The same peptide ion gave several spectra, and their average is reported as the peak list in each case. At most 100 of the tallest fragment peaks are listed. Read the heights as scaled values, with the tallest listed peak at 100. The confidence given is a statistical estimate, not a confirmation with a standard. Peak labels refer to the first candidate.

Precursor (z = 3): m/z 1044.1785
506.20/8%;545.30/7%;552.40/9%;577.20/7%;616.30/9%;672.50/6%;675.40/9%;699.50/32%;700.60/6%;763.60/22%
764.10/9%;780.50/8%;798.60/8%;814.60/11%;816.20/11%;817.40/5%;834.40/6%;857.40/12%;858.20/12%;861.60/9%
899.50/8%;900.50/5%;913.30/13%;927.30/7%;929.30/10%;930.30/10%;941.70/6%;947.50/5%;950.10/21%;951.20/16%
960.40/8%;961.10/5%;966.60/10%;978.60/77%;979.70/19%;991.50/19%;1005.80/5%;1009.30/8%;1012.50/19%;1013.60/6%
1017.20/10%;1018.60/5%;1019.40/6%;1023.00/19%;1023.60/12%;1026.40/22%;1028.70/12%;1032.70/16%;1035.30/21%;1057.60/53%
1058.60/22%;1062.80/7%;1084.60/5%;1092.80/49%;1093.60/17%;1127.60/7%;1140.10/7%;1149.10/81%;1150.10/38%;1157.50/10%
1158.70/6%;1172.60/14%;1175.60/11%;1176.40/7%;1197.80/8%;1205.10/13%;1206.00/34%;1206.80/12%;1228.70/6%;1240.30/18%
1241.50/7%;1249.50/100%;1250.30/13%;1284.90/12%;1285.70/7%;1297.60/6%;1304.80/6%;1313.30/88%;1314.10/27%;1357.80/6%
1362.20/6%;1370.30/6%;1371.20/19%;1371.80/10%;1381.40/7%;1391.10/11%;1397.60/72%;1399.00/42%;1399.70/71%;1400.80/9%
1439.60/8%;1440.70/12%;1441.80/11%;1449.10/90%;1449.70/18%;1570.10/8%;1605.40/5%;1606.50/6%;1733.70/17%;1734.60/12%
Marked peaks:
* 675.40 = y5
* 861.60 = y7 +SV
* 960.40 = y8 +V
* 1057.60 = y9 +P
* 1172.60 = y10 +D
* 1397.60 = y13 +PGA
* 699.50 = y13++
* 763.60 = y14++ +K
* 857.40 = y16++ +ST
* 950.10 = y18++ +GQ
* 978.60 = y19++ +G
* 1035.30 = y20++ +I
* 1092.80 = y21++ +D
* 1149.10 = y22++ +L
* 1206.00 = y23++ +I
* 1249.50 = y24++ +S
* 1284.90 = y25++ +A
* 1313.30 = y26++ +G
* 1399.00 = y28++ +GD
* 1449.10 = y29++ +V
* 506.20 = b5
* 834.40 = b9
* 947.50 = b10 +L
* 1175.60 = b12 +DI
* 1733.70 = b18
* 1228.70 = b26++
* 1357.80 = b28++ +EE
* 1140.10 = y22-H2O++
* 1240.30 = y24-H2O++
* 545.30 = b6-H2O
* 616.30 = b7-H2O
* 1157.50 = b12-H2O
* 1028.70 = b22-H2O++
* 1058.60 = y9 13C
* 1158.70 = b12-H2O 13C
* 1176.40 = b12 13C
* 1734.60 = b18 13C
Candidates:
  SM(ox)VGDGASILDIGGQSTKPGADPVSVEEELR (99%)
Modified residues: oxidation on M2; Elemental formula: C130H216N36O51S; Matched intensity: 58%; Backbone bonds with an ion: 20 of 30; Protein: Folic acid synthesis protein fol1 (fol1, Q4LB35); Protein's organism: Schizosaccharomyces pombe

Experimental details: The sample was taken from Schizosaccharomyces pombe. The experiment used CID for fragmentation. Fragment masses are of low resolution, good to about 0.5 m/z.